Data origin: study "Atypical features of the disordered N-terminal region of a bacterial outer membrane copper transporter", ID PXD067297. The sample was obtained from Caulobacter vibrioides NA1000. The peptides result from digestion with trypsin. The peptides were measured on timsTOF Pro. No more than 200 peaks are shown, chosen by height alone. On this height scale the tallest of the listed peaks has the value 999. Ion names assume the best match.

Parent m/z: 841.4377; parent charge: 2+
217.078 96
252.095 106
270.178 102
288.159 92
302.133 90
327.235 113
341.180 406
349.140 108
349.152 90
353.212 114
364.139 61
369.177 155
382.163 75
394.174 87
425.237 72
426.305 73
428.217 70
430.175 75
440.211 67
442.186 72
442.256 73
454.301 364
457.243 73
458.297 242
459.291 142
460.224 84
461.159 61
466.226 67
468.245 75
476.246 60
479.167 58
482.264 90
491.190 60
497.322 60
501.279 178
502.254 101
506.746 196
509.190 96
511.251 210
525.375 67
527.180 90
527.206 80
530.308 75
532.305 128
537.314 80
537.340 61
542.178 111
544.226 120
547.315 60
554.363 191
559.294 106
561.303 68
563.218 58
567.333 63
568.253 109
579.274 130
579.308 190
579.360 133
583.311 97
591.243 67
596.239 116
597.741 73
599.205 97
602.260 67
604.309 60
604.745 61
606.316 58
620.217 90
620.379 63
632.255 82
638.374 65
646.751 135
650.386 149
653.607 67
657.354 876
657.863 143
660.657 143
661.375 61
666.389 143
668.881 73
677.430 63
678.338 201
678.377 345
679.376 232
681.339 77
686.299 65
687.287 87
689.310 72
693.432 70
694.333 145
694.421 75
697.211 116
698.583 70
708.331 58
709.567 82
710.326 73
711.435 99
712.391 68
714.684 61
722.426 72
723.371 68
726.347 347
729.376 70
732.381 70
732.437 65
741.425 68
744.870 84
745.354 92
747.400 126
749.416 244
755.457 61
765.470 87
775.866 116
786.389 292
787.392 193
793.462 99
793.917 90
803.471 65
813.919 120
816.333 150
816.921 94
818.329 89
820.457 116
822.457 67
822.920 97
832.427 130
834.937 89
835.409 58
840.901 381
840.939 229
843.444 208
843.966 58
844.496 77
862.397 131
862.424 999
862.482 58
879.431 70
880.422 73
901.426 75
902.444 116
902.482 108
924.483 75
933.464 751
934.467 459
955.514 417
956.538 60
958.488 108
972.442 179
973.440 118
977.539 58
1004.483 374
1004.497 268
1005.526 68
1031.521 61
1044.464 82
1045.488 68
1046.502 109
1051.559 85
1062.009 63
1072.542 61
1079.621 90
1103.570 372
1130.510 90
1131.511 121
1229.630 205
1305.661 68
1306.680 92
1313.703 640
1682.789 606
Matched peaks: y5+ = 694.33, y7+ +PA = 862.42, y8+ +A = 933.46, y9+ +A = 1004.50, y10+ +V = 1103.57, y12+ +PL = 1313.70, y12++ = 657.35, b4+ = 369.18, b5+ +P = 466.23, b6+ +L = 579.31, b7+ +V = 678.38, b8+ +A = 749.42, b9+ +A = 820.46, y4-H2O+ = 579.27, b3-H2O+ = 252.10, b6-H2O+ = 561.30, a4+ = 341.18, a7+ = 650.39, parent-H2O++ = 832.43, b7+ isotope = 679.38, y8+ isotope = 934.47
Assignment: DGPVPLVAAPAPC(cam)VYR 90%
Modified residues: carbamidomethylation on C13
Calculated mass: 1680.8658 Da
Mass error: -2.9 ppm
Share of listed intensity explained: 30%
Source protein: Transcriptional regulator CztR (cztR, A0A0H3CDL3)
Location: 181-196
Neutral mass: 1680.861 Da